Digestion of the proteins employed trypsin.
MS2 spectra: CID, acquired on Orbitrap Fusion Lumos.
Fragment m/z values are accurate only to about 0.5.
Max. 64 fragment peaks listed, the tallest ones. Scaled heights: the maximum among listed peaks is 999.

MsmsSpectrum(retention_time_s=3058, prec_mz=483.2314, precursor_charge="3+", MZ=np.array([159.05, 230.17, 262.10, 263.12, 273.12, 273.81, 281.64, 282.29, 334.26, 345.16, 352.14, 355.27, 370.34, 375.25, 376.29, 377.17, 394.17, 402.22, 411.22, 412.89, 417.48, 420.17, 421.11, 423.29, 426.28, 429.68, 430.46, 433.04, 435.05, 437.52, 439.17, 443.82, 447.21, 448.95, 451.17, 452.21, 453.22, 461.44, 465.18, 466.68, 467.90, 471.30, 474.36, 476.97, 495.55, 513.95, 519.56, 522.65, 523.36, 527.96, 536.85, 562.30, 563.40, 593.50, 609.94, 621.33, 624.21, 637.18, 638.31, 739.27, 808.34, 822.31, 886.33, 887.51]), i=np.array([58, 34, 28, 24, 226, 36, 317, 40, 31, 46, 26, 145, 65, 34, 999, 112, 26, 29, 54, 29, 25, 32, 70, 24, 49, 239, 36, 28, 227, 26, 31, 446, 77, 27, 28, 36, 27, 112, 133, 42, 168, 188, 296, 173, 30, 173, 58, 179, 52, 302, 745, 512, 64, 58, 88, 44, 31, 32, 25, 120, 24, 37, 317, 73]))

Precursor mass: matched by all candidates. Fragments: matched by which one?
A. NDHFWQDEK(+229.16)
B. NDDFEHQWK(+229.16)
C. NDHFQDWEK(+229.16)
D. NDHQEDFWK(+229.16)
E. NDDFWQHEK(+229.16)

D = NDHQEDFWK(+229.16).

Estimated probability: 98%
Explained peaks: 376.29: y1, 562.30: y2, 281.64: y2++, 355.27: y3++, 412.89: y4++, 609.94: y7++, 230.17: b2, 624.21: b5, 739.27: b6, 370.34: b6++, 886.33: b7, 443.82: b7++, 536.85: b8++, 527.96: b8-H2O++, 435.05: b7-H2O++ or b7-NH3++, 159.05: W immonium, 377.17: y1 13C, 563.40: y2 13C, 887.51: b7 13C